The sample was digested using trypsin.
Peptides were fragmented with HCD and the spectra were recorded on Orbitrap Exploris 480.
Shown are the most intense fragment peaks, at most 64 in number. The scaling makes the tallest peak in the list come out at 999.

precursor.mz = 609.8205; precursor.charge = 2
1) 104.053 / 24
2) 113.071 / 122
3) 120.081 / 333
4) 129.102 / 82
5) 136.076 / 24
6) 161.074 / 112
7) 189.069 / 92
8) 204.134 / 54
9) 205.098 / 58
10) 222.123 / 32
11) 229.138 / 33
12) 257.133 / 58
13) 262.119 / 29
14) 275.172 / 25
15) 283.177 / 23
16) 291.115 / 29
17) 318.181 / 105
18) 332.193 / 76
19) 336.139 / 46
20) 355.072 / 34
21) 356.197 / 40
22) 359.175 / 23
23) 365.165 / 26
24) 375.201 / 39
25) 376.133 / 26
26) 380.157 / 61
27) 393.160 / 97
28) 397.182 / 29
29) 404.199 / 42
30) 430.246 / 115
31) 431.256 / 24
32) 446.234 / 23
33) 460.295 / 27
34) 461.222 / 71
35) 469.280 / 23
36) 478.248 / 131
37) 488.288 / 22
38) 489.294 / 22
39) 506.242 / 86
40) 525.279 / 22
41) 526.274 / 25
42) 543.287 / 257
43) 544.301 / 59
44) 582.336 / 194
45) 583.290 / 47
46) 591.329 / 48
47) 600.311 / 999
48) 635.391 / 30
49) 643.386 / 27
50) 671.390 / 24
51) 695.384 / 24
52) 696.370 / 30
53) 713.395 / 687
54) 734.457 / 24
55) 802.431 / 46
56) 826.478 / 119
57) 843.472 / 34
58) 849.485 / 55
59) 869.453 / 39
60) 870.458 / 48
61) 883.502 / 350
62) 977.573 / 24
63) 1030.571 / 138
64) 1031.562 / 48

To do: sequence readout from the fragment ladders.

For precursor m/z 609.8205 and charge 2+: neutral mass 1217.626 Da.

y fragments, read from the C-terminus, starting with one water and one proton (19.018):
y2 204.134: +185.116 = a gap, perhaps G + K
y3 275.172: +71.038 = A
y4 332.193: +57.021 = G
y5 446.234: +114.041 = N
y6 543.287: +97.053 = P
y7 600.311: +57.024 = G
y8 713.395: +113.084 = L/I
y9 826.478: +113.083 = L/I
y10 883.502: +57.024 = G
y11 1030.571: +147.069 = F
The last y ion falls 188.06 short of MH+, which corresponds to a gap, perhaps G + M, or S + T

b-ion series, N-terminus onward, starting at 1.007 (a proton):
b2 189.069: +188.062 = a gap, perhaps G + M, or S + T
b3 336.139: +147.070 = F
b4 393.160: +57.021 = G
b5 506.242: +113.082 = L/I

So far the sequence reads <188.062>FGLLGPNGA<185.116>, with masses in place of the unread parts. L = Leu or Ile.

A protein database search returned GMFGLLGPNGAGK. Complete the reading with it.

188.062 = GM (calculated 188.062)
185.116 = GK (calculated 185.116)
Calculated mass 1217.623 Da; observed 1217.626 Da.

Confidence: confident, 99%
Fragment annotation: 204.134 is y2; 275.172 is y3; 332.193 is y4; 446.234 is y5; 543.287 is y6; 600.311 is y7; 713.395 is y8; 826.478 is y9; 883.502 is y10; 1030.571 is y11; 189.069 is b2; 336.139 is b3; 393.160 is b4; 506.242 is b5; 129.102 is y1-18; 583.290 is y7-17; 696.370 is y8-17; 161.074 is a2; 365.165 is a4; 478.248 is a5; 205.098 is int FG; 318.181 is int FGL; 397.182 is int PNGAG; 104.053 is immonium M; 120.081 is immonium F
Probable co-eluting peptide: EIKDVLAYLR (2+), giving 635.391 is y5; 734.457 is y6; 849.485 is y7; 977.573 is y8